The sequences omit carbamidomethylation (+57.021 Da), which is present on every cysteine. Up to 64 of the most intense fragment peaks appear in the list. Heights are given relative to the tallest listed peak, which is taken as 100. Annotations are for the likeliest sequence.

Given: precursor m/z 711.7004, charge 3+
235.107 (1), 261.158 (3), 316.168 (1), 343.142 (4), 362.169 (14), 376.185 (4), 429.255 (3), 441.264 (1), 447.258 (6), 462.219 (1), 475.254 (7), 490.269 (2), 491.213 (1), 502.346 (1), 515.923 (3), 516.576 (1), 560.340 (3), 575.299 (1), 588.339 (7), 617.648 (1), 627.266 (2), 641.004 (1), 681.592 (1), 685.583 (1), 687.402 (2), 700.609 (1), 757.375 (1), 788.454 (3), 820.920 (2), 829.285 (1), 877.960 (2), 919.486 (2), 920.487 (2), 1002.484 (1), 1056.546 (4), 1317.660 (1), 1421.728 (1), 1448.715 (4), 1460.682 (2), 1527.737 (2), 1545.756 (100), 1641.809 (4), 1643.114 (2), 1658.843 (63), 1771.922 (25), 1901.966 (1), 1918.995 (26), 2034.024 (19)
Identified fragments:
internal-FI: 261.16
internal-PMN: 343.14
b3: 362.17
internal-DFI: 376.19
a4: 447.26
b4: 475.25
a5: 560.34
b5: 588.34
internal-PMNFH: 627.27
y6: 687.40
y7: 788.45
y14-H2O 2+: 820.92
y15-NH3 2+: 877.96
y8: 919.49
y8 isotope: 920.49
y9: 1056.55
y11: 1317.66
y12: 1448.72
y13-H2O: 1527.74
y13: 1545.76
y14-NH3: 1641.81
y14: 1658.84
y15: 1771.92
y16-NH3: 1901.97
y16: 1919.00
y17: 2034.02
Peptide: VDFILPMNFHMTGELLQK, very high
Modifications: none
Formula: C98H153N23O26S2
Theoretical neutral mass: 2132.0799 Da
Matched intensity: 91%
From protein: Serine protease inhibitor Kazal-type 8 (Spink8, Q09TK9)
Observed mass: 2132.079 Da
Residues the ladder does not order: N8-F9, G13-K18

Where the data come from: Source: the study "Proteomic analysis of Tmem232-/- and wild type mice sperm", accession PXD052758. Sample source (organism): Mus musculus. Experimental condition: material: sperm from caudal epididymis; time: 8 weeks old; multiplexed genotypes: Tmem232 knockout and wild type. The proteins were cleaved with trypsin. Acquisition was done on timsTOF Pro. The software merged each recognised isotope cluster into one peak at charge 1.